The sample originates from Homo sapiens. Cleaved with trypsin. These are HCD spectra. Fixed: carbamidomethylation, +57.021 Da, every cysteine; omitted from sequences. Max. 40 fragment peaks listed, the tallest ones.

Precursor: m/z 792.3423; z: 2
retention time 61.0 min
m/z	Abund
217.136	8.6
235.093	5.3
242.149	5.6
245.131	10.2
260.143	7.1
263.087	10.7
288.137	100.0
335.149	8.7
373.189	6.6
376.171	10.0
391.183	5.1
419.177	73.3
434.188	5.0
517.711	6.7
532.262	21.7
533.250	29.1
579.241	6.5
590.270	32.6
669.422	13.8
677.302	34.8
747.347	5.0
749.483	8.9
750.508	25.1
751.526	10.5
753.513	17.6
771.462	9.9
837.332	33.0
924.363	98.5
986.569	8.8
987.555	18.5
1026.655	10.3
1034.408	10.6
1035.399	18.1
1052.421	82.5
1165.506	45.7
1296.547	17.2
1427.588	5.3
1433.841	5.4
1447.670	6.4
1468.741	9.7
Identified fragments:
- y2, 335.149
- y4, 533.250
- y5, 590.270
- y6, 677.302
- y7, 837.332
- y8, 924.363
- y9, 1052.421
- y10, 1165.506
- y11, 1296.547
- y12, 1427.588
- b2, 288.137
- b3, 419.177
- b4, 532.262
- b6, 747.347
- y9-NH3, 1035.399
- y9-H2O(2+), 517.711
- b9-NH3, 1034.408
- a2, 260.143
- a3, 391.183
- internal ML-CO, 217.136
- internal MM-CO, 235.093
- internal LQ, 242.149
- internal ML, 245.131
- internal MM, 263.087
- internal MLQ, 373.189
- internal MML, 376.171
Peptide call: [Carbamyl]-LMMLQSCSGPTCR (prob. 0.99)
Formula: C61H106N20O21S4
Cleavages seen: 10 of 12
Protein: N-acetylglucosamine-6-sulfatase (GNS, P15586)
Species: Homo sapiens
Precursor neutral mass: 1582.670 Da
Order not fixed by the main ion series: P10-T11, C12-R13